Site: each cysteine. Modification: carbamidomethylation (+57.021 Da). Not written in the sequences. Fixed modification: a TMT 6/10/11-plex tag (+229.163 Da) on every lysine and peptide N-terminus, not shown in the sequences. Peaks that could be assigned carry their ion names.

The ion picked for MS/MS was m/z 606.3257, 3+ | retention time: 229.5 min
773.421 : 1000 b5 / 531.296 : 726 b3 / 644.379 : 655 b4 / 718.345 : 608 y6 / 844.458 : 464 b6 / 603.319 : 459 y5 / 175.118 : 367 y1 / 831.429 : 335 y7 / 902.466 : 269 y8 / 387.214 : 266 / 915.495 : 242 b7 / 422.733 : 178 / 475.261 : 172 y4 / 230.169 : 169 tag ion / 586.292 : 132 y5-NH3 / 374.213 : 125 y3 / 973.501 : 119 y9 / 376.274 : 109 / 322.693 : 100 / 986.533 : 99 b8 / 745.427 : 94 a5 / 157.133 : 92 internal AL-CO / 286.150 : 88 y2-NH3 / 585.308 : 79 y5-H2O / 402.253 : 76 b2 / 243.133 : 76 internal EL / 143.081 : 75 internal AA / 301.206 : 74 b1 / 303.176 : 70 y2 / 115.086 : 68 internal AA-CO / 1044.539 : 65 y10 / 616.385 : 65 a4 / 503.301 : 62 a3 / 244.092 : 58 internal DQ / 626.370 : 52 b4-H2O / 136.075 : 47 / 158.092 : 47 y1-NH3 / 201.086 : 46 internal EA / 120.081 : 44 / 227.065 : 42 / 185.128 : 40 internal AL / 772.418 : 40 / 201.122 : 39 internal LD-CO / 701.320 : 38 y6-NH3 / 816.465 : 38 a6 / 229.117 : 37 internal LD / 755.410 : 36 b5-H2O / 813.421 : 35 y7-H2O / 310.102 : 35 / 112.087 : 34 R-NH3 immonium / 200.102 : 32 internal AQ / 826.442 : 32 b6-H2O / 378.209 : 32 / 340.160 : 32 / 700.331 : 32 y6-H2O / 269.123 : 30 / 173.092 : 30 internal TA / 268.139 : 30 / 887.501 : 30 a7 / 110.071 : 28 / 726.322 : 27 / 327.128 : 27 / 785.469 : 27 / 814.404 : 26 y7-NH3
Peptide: ATELEAAALDQTAQR
Confidence: 99%
Mods: only the fixed ones
Precursor error: +1.3 ppm
Bonds covered: 14 of 14
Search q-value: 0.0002
Protein: Uncharacterized protein (CHLRE_17g731001v5, A0A2K3CR03)
Taxon: Chlamydomonas reinhardtii
Measured neutral mass: 1815.955 Da

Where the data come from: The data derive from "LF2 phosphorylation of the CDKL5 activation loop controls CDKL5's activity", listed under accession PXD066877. The sample derives from Chlamydomonas reinhardtii. Conditions of this sample: method: TMT 6-plex, Q Exactive Plus. The protease used was trypsin. Ion dissociation was performed by HCD.